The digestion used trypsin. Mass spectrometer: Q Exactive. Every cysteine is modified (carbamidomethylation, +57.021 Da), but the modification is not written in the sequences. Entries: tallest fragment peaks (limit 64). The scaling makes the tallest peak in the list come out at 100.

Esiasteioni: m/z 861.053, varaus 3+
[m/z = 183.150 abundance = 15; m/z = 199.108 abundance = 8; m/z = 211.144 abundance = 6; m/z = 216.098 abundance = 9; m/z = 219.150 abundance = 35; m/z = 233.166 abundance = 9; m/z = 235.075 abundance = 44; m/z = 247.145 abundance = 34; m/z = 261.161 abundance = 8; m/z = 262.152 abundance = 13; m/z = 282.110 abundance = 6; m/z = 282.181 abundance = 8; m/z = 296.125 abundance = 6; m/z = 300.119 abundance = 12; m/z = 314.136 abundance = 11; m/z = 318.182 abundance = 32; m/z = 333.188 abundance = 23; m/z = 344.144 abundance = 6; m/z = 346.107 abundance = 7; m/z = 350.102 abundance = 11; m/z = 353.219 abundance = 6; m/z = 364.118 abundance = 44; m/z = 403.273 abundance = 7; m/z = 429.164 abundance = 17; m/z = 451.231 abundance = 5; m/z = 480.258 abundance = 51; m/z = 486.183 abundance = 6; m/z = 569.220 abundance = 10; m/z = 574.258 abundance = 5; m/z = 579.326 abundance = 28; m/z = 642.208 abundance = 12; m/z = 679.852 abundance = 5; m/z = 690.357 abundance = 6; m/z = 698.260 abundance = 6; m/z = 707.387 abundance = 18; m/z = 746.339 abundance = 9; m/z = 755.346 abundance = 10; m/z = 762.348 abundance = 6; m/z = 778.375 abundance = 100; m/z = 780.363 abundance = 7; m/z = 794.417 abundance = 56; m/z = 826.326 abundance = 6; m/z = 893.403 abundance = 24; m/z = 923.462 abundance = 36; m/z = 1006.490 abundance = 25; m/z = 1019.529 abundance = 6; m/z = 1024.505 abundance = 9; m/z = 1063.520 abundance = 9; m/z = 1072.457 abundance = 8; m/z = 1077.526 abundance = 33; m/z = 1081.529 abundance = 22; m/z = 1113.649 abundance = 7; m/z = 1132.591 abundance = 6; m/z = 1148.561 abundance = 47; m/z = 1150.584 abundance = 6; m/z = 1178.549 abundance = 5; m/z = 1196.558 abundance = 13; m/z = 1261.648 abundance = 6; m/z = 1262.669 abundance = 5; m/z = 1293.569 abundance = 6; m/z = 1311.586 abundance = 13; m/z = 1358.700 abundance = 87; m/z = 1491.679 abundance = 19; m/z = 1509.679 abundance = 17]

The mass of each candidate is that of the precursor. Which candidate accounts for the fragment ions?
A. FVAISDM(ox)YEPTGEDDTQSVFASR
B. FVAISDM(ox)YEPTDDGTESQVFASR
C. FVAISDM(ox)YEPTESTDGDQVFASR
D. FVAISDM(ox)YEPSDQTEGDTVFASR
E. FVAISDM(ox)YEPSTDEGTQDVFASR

B, which is FVAISDM(ox)YEPTDDGTESQVFASR. A count of matched b and y ions gives 12 for A, 16 for B, 12 for C, 10 for D and 11 for E.

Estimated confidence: almost certain, 99%
Peaks accounted for: y2 +SR 262.15, y3 +A 333.19, y4 +F 480.26, y5 +V 579.33, y6 +Q 707.39, y7 +S 794.42, y8 +E 923.46, y9 +T 1024.51, y10 +G 1081.53, y11 +D 1196.56, y12 +D 1311.59, y14 +PT 1509.68, y14++ 755.35, b2 +FV 247.15, b3 +A 318.18, b7 780.36, y6-NH3 690.36, y9-H2O 1006.49, y10-H2O 1063.52, y11-H2O 1178.55, y12-H2O 1293.57, y14-H2O 1491.68, y14-H2O++ 746.34, b7-H2O 762.35, a2 219.15, int(PT) 199.11, int(SQ) 216.10, int(PTD-H2O) 296.13, int(PTD) 314.14, int(SDM(ox)) 350.10, int(PTDD) 429.16, int(PTDDG) 486.18
Likely co-fragmented peptide: M(ox)SEPIAALDPTEFER, 2+, precursor 861.41. Ions: b2 235.08, b3 364.12, y3 451.23, b5 574.26, y6 778.38, y7 893.40, y9 1077.53, y10 1148.56, y11 1261.65, y12 1358.70